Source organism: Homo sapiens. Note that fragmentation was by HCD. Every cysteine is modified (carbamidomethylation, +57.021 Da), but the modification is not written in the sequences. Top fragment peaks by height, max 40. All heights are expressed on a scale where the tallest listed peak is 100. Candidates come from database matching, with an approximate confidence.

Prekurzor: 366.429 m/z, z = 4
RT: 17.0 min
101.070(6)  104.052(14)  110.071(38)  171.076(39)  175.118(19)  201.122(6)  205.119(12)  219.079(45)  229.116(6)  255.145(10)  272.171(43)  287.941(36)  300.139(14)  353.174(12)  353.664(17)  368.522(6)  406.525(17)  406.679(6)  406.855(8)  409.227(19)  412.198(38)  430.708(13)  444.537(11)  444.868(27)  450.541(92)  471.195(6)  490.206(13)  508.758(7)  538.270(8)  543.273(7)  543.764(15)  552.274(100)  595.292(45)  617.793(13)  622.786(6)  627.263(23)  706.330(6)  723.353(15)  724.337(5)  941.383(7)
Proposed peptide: IDMSRHQGEHPR - almost certain, 99%
Modified residues: none
Calculated monoisotopic mass: 1461.6895 Da
Intensity explained: 75%
Backbone bonds with an ion: 11 of 11
From protein: Formimidoyltransferase-cyclodeaminase (FTCD, O95954)
Location: 73-84
Measured neutral mass: 1461.687 Da
Order taken from the database: none
Assigned peaks: 101.070 Q immonium, 104.052 M immonium, 110.071 H immonium, 175.118 y1, 201.122 a2, 205.119 y3^2, 219.079 int MS, 229.116 b2, 255.145 y2-17, 272.171 y2, 353.174 y6-18^2, 353.664 y6-17^2, 368.522 y9^3, 409.227 y3, 412.198 y10^3, 430.708 y7^2, 450.541 y11^3, 490.206 int DMSR, 508.758 y8^2, 538.270 y4, 543.273 y9-18^2, 543.764 y9-17^2, 552.274 y9^2, 595.292 y5, 617.793 y10^2, 706.330 y6-17, 723.353 y6